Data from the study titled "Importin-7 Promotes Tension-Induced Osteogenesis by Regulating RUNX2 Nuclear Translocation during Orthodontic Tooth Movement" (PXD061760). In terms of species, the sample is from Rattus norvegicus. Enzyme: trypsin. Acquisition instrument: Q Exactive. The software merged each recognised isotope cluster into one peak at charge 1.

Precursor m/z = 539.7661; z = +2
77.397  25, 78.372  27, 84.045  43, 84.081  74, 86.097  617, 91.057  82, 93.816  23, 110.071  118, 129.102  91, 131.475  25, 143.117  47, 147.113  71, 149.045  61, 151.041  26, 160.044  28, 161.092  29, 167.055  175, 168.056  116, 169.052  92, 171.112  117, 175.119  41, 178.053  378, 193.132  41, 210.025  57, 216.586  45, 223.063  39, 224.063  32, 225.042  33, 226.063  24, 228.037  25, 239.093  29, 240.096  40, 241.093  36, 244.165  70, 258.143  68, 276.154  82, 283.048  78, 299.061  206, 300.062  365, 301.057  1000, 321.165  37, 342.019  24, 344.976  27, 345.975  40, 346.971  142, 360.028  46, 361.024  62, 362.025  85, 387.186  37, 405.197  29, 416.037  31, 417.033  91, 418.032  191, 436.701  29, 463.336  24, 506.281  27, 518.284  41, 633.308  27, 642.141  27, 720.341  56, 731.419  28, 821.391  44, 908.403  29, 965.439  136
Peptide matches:
1) LGSTSDIEEK | 0.99
Molecular formula: C44H75N11O20
Calculated monoisotopic mass: 1077.5190 Da
Bond coverage: 9 of 9
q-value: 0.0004
Protein match: Protein phosphatase 1 regulatory subunit 12A (Ppp1r12a, Q10728)
Precursor neutral mass: 1077.518 Da
Stretches of unproven order: none
Fragment ions: {"Imm-E-H2O": 84.045, "Imm-K-NH3": 84.081, "Imm-L/I": 86.097, "y(1)-H2O": 129.102, "a(2)": 143.117, "y(1)": 147.113, "b(2)": 171.112, "b(3)": 258.143, "y(2)": 276.154, "y(3)-H2O": 387.186, "y(3)": 405.197, "y(4)": 518.284, "y(5)": 633.308, "y(6)": 720.341, "y(7)": 821.391, "y(9)": 965.439}